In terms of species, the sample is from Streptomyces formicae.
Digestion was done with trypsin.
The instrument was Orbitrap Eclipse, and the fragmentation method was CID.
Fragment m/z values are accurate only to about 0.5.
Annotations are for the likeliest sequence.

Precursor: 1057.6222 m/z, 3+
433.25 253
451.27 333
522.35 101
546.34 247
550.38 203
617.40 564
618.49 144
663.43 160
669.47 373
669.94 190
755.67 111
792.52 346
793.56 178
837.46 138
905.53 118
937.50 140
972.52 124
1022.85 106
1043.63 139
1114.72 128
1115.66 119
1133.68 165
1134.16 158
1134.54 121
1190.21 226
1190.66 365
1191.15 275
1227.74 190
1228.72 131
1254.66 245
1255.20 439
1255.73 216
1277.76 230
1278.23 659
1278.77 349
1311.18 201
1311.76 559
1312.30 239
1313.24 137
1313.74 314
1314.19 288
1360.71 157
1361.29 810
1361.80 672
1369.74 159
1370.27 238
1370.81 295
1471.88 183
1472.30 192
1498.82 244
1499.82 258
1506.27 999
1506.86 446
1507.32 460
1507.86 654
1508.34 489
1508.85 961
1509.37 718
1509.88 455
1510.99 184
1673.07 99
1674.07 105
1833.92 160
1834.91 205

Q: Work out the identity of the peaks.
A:
- y1, 451.27
- y2, 550.38
- y3, 663.43
- y4, 792.52
- y5, 905.53
- y6²⁺, 669.47
- y8²⁺, 755.67
- y9, 1673.07
- y11²⁺, 937.50
- y12²⁺, 972.52
- y18²⁺, 1278.23
- y19²⁺, 1313.74
- y20²⁺, 1370.27
- b1, 433.25
- b2, 546.34
- b3, 617.40
- b7, 1043.63
- b7²⁺, 522.35
- b8, 1114.72
- b9, 1227.74
- b12, 1498.82
- b15, 1833.92
- b16²⁺, 1133.68
- b17²⁺, 1190.66
- b18²⁺, 1254.66
- b19²⁺, 1311.18
- b20²⁺, 1360.71
- b3 M+1, 618.49
- y4 M+1, 793.56
- b9 M+1, 1228.72
- b12 M+1, 1499.82
- y9 M+1, 1674.07
- b15 M+1, 1834.91

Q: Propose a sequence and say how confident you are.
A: [+304.2071]-QIAPSLEAIAAEYGDK[+304.2071]IEIVK[+304.2071] [firm]

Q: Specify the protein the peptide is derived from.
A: Thioredoxin (KY5_4054, A0A291QBS1), residues 38 to 58.

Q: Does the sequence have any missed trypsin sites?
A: 1, located after K16.

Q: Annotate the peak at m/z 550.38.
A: Ion y2 is the peak at m/z 550.38: the last 2 residues (VK), charge 1+.

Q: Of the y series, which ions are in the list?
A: y1, y2, y3, y4, y5, y6, y8, y9, y11, y12, y18, y19 and y20.